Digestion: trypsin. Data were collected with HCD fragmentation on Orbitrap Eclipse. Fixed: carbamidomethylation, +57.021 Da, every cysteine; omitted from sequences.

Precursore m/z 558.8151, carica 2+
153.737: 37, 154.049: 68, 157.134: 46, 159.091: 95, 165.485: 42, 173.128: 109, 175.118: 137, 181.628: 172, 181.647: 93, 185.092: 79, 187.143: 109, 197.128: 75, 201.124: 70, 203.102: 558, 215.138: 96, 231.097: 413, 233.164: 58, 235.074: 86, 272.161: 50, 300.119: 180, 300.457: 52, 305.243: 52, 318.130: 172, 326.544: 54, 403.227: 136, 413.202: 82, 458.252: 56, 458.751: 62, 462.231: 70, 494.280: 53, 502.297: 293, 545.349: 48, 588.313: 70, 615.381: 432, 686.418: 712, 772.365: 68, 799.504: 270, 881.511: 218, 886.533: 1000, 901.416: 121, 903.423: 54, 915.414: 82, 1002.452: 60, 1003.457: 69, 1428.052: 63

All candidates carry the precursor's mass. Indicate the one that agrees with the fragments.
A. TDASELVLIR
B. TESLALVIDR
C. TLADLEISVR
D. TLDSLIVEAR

B, peptide TESLALVIDR.

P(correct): 99%
Annotation: 173.13 -> SL-28 internal; 175.12 -> y1; 201.12 -> SL internal; 203.10 -> a2; 231.10 -> b2; 272.16 -> SLA internal; 300.12 -> b3-18; 318.13 -> b3; 403.23 -> y3; 413.20 -> b4-18; 502.30 -> y4; 615.38 -> y5; 686.42 -> y6; 799.50 -> y7; 886.53 -> y8